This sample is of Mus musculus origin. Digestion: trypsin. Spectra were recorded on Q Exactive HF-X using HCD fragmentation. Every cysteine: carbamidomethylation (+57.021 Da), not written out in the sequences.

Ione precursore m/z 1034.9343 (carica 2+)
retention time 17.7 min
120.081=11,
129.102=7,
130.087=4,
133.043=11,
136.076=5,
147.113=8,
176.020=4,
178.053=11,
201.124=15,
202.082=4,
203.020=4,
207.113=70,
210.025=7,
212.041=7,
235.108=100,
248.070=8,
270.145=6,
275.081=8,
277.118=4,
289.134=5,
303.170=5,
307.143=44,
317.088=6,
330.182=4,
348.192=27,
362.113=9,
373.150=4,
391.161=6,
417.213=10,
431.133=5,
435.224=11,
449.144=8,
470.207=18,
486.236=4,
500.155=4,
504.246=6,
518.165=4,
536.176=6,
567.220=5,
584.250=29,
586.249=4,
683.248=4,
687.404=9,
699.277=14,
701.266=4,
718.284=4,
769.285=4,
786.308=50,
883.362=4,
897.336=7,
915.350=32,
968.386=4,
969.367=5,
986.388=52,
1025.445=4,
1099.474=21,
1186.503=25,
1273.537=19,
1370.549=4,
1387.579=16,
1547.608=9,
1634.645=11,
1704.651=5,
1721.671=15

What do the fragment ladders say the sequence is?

Precursor record: m/z 1034.9343 | charge 2+ | neutral mass 2067.854 Da.

y ladder, read from the C-terminal end, beginning with water plus a proton (19.018):
y1 147.113: +128.095 = K
y2 307.143: +160.030 = C(+57.02)
y3 470.207: +163.064 = Y
y4 584.250: +114.043 = N
y5 699.277: +115.027 = D
y6 786.308: +87.031 = S
y7 915.350: +129.042 = E
y8 986.388: +71.038 = A
y9 1099.474: +113.086 = L/I
y10 1186.503: +87.029 = S
y11 1273.537: +87.034 = S
y12 1387.579: +114.042 = N
y13 1547.608: +160.029 = C(+57.02)
y14 1634.645: +87.037 = S
y15 1721.671: +87.026 = S
Remaining mass between the last y ion and MH+: 347.19 = a stretch of undetermined residues

b-ion ladder, read starting at the N-terminus, from a single proton (1.007):
b2 235.108: +234.101 = perhaps A + Y, or F + S, or H + P (order unknown)
b3 348.192: +113.084 = L/I
b4 435.224: +87.032 = S
b(n) 883.362: +448.138 = a stretch of undetermined residues

Reading, N- to C-terminus: {234.101}LSSCNSSLAESDNYCK (unresolved stretches are given as masses). L is written for L/I.

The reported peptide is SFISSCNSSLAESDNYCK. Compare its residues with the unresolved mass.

SF weighs 234.100, for the gap of 234.101.
Calculated mass 2067.851 Da; observed 2067.854 Da.

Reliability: confident
Peak labels: [(147.113, "y1"), (307.143, "y2"), (470.207, "y3"), (584.250, "y4"), (699.277, "y5"), (786.308, "y6"), (915.350, "y7"), (986.388, "y8"), (1099.474, "y9"), (1186.503, "y10"), (1273.537, "y11"), (1387.579, "y12"), (1547.608, "y13"), (1634.645, "y14"), (1721.671, "y15"), (235.108, "b2"), (348.192, "b3"), (435.224, "b4"), (883.362, "b8"), (129.102, "y1-H2O"), (130.087, "y1-NH3"), (289.134, "y2-H2O"), (567.220, "y4-NH3"), (769.285, "y6-NH3"), (897.336, "y7-H2O"), (968.386, "y8-H2O"), (969.367, "y8-NH3"), (1370.549, "y12-NH3"), (1704.651, "y15-NH3"), (330.182, "b3-H2O"), (417.213, "b4-H2O"), (504.246, "b5-H2O"), (207.113, "a2"), (201.124, "internal IS"), (202.082, "internal NS"), (248.070, "internal SC"), (275.081, "internal CN"), (362.113, "internal SCN"), (449.144, "internal SSCN"), (120.081, "imm. F"), (133.043, "imm. C(cam)"), (136.076, "imm. Y")]